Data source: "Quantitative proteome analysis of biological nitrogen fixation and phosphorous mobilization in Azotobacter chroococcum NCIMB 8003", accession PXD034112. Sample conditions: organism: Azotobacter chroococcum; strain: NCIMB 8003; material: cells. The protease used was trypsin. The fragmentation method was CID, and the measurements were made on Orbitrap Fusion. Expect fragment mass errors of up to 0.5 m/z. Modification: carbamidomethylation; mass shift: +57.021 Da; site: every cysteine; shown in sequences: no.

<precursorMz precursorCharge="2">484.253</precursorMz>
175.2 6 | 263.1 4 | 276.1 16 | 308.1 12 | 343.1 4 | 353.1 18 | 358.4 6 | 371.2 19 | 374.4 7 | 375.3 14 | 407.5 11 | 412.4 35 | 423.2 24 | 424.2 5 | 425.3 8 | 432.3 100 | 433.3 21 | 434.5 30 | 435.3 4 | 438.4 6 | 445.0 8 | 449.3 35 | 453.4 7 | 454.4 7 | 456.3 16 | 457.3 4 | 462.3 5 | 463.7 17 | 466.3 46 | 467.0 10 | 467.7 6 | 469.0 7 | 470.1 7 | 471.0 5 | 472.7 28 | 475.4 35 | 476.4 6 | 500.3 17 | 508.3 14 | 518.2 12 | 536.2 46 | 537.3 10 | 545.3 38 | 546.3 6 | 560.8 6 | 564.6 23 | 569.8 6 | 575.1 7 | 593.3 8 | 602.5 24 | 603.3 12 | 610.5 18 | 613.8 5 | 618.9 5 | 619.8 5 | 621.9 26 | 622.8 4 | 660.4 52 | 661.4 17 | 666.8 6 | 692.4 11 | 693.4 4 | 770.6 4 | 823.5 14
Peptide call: SGYDLGVTR
P(correct): 0.99
Mods: none
Monoisotopic mass: 966.4771 Da
Precursor neutral mass: 966.491 Da
Order not fixed by the main ion series: S1-G2
Identified fragments:
- 175.2: y1
- 276.1: y2
- 308.1: b3
- 375.3: y3
- 412.4: y7++
- 423.2: b4
- 424.2: b4 iso1
- 432.3: y4
- 433.3: y4 iso1
- 475.4: prec-H2O++
- 508.3: a5
- 518.2: b5-H2O
- 536.2: b5
- 537.3: b5 iso1
- 545.3: y5
- 546.3: y5 iso1
- 593.3: b6
- 660.4: y6
- 661.4: y6 iso1
- 692.4: b7
- 693.4: b7 iso1
- 823.5: y7